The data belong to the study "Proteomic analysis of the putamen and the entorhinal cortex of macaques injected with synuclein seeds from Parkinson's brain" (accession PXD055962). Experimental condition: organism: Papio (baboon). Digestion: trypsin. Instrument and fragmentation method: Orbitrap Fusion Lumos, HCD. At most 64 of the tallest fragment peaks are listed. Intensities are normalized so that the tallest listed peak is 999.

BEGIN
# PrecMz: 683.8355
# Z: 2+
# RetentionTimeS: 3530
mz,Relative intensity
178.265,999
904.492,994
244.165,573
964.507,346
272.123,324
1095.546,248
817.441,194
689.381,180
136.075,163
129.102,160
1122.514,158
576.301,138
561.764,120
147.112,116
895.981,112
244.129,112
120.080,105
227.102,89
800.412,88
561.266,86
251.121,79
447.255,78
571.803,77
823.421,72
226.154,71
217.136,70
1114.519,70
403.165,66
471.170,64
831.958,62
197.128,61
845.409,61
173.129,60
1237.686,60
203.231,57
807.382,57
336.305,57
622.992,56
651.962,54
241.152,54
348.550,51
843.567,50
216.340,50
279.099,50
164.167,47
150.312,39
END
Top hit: DGVMFQIEQATK
Certainty: high, 99%
Modifications: none
Elemental formula: C59H95N15O20S
Theoretical neutral mass: 1365.6599 Da
Bonds covered: 7 of 11
Protein match: Mammalian ependymin-related protein 1 (EPDR1, A0A2I3LT11)
Observed mass: 1365.656 Da
Stretches of unproven order: D1-V3, Q9-T11
Ion assignments:
- y8, 964.507
- b3, 272.123
- y9, 1095.546
- y7, 817.441
- y6, 689.381
- y1-H2O, 129.102
- y5, 576.301
- y1, 147.112
- a3, 244.129
- immonium F, 120.080
- y7-NH3, 800.412
- y4, 447.255
- b4, 403.165